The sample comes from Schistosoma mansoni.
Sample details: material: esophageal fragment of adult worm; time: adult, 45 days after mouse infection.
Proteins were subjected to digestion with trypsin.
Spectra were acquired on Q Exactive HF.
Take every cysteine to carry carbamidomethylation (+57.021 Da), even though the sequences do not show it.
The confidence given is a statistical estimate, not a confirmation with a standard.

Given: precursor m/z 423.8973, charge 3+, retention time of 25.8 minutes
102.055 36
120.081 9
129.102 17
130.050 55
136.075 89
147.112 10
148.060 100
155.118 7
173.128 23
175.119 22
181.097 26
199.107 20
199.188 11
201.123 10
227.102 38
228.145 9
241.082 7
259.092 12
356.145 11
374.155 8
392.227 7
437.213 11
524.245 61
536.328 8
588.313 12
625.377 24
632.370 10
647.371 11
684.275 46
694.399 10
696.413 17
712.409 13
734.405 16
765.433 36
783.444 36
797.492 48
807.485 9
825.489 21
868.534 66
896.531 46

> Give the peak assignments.
148.06 y(1) +E
374.16 y(3) +PE
228.15 b(2) +AR
625.38 b(6)
712.41 b(7) +S
825.49 b(8) +L
896.53 b(9) +A
130.05 y(1)-H2O
259.09 y(2)-H2O
356.15 y(3)-H2O
536.33 b(5)-H2O
694.40 b(7)-H2O
807.49 b(8)-H2O
868.53 a(9)
102.06 immonium E

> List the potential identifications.
ARKPTASLAPEE (secure)

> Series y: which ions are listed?
y1 and y3.

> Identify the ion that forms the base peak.
m/z 148.060 is identified as y(1), representing the last residue (E), charge 1+.